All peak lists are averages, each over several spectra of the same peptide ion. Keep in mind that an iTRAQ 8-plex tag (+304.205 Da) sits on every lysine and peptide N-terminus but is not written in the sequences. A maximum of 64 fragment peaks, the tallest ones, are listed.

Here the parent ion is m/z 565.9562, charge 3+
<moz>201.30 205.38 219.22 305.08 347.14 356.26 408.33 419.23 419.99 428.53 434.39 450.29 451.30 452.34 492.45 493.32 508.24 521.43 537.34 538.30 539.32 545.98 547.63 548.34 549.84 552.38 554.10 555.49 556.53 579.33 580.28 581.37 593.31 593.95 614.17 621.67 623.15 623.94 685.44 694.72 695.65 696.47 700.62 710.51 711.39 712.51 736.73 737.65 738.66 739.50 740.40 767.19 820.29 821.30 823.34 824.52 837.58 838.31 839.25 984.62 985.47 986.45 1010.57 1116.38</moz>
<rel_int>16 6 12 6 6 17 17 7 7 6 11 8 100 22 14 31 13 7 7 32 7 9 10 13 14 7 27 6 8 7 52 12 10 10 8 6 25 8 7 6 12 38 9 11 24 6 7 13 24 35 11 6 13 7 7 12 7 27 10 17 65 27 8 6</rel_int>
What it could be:
1) ESMDAFMEK	0.99
Share of listed intensity explained: 43% | Cleavages seen: 5 of 8
Ions assigned: y3++ = 356.26, y1 = 451.30, y1 M+1 = 452.34, a2 or b6++ = 493.32, b7-H2O++ = 549.84, y7-H2O++ = 579.33, y2 = 580.28, y2 M+1 = 581.37, y3 = 711.39, y3 M+1 = 712.51, b4 = 767.19, b5 = 838.31, b5 M+1 = 839.25, b6 = 985.47, b6 M+1 = 986.45, b7 = 1116.38

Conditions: Sample origin: Arabidopsis thaliana. Method used for fragmentation: CID. Fragment tolerance: 0.5 m/z.